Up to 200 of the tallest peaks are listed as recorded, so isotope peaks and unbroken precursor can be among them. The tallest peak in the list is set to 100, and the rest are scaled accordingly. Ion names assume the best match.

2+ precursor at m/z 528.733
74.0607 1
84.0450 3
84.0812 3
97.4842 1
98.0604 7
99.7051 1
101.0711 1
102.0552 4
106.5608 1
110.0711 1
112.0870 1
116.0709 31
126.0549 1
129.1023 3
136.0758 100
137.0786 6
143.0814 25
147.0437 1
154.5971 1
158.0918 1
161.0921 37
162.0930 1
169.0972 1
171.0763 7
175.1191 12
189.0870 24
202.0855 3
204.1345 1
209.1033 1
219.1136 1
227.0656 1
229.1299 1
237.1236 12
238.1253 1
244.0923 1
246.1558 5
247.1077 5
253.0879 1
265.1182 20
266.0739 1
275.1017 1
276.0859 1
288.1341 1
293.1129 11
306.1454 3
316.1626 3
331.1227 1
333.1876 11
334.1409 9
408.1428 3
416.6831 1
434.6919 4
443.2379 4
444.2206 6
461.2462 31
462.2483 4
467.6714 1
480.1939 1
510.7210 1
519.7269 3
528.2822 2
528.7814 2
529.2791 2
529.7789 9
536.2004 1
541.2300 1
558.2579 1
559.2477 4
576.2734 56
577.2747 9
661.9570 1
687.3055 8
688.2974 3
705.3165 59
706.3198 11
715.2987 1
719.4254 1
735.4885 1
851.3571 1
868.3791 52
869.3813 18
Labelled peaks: 175.1191 = y1, 246.1558 = y2, 333.1876 = y3, 461.2462 = y4, 576.2734 = y5, 705.3165 = y6, 868.3791 = y7, 434.6919 = y7++, 189.0870 = b2, 158.0918 = y1-NH3, 229.1299 = y2-NH3, 316.1626 = y3-NH3, 443.2379 = y4-H2O, 444.2206 = y4-NH3, 558.2579 = y5-H2O, 559.2477 = y5-NH3, 687.3055 = y6-H2O, 851.3571 = y7-NH3, 171.0763 = b2-H2O, 334.1409 = b3-H2O, 161.0921 = a2, 519.7269 = prec-H2O++, 237.1236 = internal TY-CO, 244.0923 = internal DQ, 247.1077 = internal TY-H2O, 265.1182 = internal TY, 275.1017 = internal YE-H2O, 293.1129 = internal YE, 331.1227 = internal DQS, 408.1428 = internal YED, 536.2004 = internal YEDQ, 74.0607 = imm. T, 84.0450 = imm. E-H2O, 101.0711 = imm. Q, 102.0552 = imm. E, 112.0870 = imm. R-NH3, 136.0758 = imm. Y, 137.0786 = imm. Y isotope, 238.1253 = internal TY-CO isotope, 462.2483 = y4 isotope, 577.2747 = y5 isotope, 706.3198 = y6 isotope, 869.3813 = y7 isotope
Top hit: STYEDQSAR
Confidence: 99%
Other possibilities: -
Modifications: none
Chemical formula: C42H65N13O19
Theoretical neutral mass: 1055.4520 Da
Intensity explained: 83%
Bond coverage: 7 of 8
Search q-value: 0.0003
Protein match: Small ribosomal subunit protein mS39 (Ptcd3, Q14C51)
Protein positions: 557-565
Precursor neutral mass: 1055.451 Da
Residues the ladder does not order: S1-T2

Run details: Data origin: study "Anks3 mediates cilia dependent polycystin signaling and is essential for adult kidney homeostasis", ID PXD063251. The sample was obtained from Mus musculus. Recorded for this sample: strain: Pkd1 flox/flox; Pax8rtTA; TetOCre; material: primary kidney cell culture; extract: anti-Anks3 immunoprecipitate, 75 kDa gel band. For digestion, trypsin was used. Analysis was carried out on Q Exactive Plus.